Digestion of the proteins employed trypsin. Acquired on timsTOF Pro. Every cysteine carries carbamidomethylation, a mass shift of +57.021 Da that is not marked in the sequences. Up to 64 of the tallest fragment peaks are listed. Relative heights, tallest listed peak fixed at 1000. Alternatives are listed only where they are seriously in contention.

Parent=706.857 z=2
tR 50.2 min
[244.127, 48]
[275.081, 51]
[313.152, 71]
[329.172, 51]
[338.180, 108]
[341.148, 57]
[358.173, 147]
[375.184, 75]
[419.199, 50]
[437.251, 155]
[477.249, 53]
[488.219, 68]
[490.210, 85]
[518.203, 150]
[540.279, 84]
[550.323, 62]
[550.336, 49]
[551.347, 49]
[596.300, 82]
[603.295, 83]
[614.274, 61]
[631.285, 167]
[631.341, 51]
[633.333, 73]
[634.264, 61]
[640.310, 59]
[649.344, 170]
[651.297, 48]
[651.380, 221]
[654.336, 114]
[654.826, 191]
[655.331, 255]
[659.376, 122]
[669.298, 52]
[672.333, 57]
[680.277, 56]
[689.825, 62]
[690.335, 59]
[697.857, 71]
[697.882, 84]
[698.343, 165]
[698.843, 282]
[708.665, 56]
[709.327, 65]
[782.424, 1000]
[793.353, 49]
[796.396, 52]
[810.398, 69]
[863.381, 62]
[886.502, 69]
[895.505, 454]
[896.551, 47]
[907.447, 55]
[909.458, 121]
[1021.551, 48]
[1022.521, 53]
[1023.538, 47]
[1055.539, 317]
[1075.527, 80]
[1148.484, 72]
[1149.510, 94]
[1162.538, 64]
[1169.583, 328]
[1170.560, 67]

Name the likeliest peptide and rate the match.
DKNCIMTLVYR
Confidence: 99%

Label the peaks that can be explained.
y(2) +YR at 338.180; y(3) +V at 437.251; y(4) +L at 550.336; y(5) +T at 651.380; y(6) +M at 782.424; y(7) +I at 895.505; y(8) +C at 1055.539; y(9) +N at 1169.583; y(10) 2+ +K at 649.344; b(2) +DK at 244.127; b(3) +N at 358.173; b(4) +C at 518.203; b(5) +I at 631.285; b(7) +MT at 863.381; b(9) +LV at 1075.527; b(3)-NH3 at 341.148; a(4) at 490.210; a(5) at 603.295; p-H2O 2+ at 697.857; p-NH3 2+ at 698.343; internal-NC at 275.081

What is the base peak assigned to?
The peak at m/z 782.424 is the ion y(6), which here means the last 6 residues (MTLVYR), charge 1+.

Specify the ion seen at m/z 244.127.
m/z: 244.127 | Ion: b(2) | Description: the first 2 residues (DK), charge 1+